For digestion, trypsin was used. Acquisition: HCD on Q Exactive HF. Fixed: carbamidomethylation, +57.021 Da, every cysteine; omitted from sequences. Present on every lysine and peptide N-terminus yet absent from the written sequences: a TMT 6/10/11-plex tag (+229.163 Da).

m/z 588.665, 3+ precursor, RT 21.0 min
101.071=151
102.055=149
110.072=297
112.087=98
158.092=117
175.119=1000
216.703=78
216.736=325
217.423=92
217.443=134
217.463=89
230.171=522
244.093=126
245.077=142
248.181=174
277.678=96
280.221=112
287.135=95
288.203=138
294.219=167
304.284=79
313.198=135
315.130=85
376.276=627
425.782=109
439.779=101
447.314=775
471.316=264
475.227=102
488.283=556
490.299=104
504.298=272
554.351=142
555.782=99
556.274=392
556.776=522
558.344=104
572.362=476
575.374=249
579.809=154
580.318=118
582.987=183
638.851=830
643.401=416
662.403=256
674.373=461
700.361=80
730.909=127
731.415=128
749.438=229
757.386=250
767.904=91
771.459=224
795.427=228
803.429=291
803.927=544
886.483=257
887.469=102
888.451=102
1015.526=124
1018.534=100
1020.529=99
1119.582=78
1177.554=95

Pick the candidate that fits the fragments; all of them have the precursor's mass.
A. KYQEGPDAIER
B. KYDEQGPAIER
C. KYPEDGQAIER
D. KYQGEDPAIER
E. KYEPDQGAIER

Option A: KYQEGPDAIER.

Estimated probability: 99%
Labelled peaks:
- y1, 175.119
- y4, 488.283
- y6, 700.361
- y7, 757.386
- y10, 1177.554
- b1(2+), 294.219
- b3(2+), 439.779
- b4(2+), 504.298
- b7(2+), 638.851
- b8(2+), 674.373
- b9(2+), 730.909
- b10(2+), 795.427
- y1-NH3, 158.092
- y2-NH3, 287.135
- parent-NH3(3+), 582.987
- internal-QEG, 315.130
- imm. Q, 101.071
- imm. E, 102.055
- imm. R-NH3, 112.087
- whole tag, 230.171
- b9(2+) iso1, 731.415